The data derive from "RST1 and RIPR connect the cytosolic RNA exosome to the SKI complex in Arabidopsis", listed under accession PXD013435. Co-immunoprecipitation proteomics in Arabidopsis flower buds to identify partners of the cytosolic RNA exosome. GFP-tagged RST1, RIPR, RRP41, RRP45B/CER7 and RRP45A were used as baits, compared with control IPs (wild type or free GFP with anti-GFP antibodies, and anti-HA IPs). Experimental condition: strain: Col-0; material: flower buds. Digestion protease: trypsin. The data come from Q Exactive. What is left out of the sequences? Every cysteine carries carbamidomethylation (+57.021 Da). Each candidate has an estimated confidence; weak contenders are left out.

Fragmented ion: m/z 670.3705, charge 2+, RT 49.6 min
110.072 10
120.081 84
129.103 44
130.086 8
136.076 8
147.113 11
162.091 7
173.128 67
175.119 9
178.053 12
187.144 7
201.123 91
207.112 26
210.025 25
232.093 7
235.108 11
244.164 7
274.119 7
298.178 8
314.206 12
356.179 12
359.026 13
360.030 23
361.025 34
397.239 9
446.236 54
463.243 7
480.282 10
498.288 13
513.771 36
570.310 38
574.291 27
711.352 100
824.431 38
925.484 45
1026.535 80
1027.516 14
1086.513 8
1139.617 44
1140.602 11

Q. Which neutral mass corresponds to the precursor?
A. M = (m/z − 1.00728) × 2 = 1338.726 Da.

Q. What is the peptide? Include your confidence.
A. TVITTIHQPSSR 0.99

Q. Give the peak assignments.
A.
711.35 y6
201.12 b2
1026.54 y9
173.13 a2
446.24 y4
925.48 y8
1139.62 y10
824.43 y7
570.31 y10++
513.77 y9++
574.29 y5
498.29 b5-H2O
314.21 b3
356.18 y6++
110.07 immonium H
397.24 b4-H2O
175.12 y1
463.24 y8++

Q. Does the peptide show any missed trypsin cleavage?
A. Count: 0.

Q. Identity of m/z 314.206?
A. mz=314.206; ion=b3; description=the first 3 residues (TVI), charge 1+

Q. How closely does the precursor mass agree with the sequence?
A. +0.7 ppm, based on a calculated m/z of 670.3701.